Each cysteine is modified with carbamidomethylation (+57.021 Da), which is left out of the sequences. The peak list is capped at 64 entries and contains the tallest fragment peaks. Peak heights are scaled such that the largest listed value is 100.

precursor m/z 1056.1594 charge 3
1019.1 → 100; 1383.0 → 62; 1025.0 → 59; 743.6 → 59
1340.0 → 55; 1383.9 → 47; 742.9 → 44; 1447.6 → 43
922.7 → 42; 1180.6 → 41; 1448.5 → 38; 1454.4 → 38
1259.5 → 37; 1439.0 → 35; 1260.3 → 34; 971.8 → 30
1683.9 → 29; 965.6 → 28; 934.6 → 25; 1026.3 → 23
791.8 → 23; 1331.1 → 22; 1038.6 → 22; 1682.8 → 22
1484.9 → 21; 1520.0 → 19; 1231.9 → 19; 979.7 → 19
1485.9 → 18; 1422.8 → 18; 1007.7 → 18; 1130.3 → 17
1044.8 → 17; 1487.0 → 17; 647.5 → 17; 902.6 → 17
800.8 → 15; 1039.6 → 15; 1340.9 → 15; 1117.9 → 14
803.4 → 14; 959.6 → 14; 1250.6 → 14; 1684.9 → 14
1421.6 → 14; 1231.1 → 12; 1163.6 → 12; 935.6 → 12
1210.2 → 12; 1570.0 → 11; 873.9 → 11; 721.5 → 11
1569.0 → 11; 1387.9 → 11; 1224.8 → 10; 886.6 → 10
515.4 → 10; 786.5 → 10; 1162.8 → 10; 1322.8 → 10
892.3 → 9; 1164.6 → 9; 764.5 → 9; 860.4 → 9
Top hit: ICESCGTTYHLVFNPPKVEGICDIDGGK
Posterior probability: 0.99
Mods: only the fixed ones
Elemental formula: C136H212N36O45S3
Calculated monoisotopic mass: 3165.4569 Da
Precursor mass error: -0.2 ppm
Source protein: Adenylate kinase (adk, P65201)
Species: Staphylococcus aureus
Precursor neutral mass: 3165.456 Da
Order not shown by the fragments: I1-C2, S4-C5, G6-T7, T8-H10, F13-N14, P16-K17, V18-E19, G20-I21, C22-D23, I24-G27
Peak assignments: 742.9 y14++, 764.5 y7, 860.4 y8-NH3, 873.9 y16++, 934.6 y9, 935.6 y9 13C, 965.6 y26+++, 979.7 y18++, 1007.7 b27+++, 1162.8 y11, 1180.6 y21++, 1259.5 y23++, 1322.8 b11, 1340.0 b23++, 1383.0 y25++, 1387.9 y13, 1421.6 b12, 1447.6 y26++, 1484.9 y14, 1485.9 y14 13C, 1682.8 b14

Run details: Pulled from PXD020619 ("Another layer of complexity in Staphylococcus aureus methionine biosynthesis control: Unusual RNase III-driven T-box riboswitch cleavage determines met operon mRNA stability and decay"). The sample derives from Staphylococcus aureus subsp. aureus str. Newman. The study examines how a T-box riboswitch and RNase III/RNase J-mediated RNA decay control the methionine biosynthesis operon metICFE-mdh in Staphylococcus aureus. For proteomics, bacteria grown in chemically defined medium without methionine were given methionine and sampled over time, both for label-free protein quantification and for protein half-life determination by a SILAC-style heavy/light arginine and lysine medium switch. Sample details: strain: Newman; material: cells; medium: chemically defined medium without methionine; treatment: methionine addition after methionine deprivation; dose: 10 mM methionine. Proteolytic enzyme: trypsin. The fragment scans are low resolution (about ±0.5 m/z).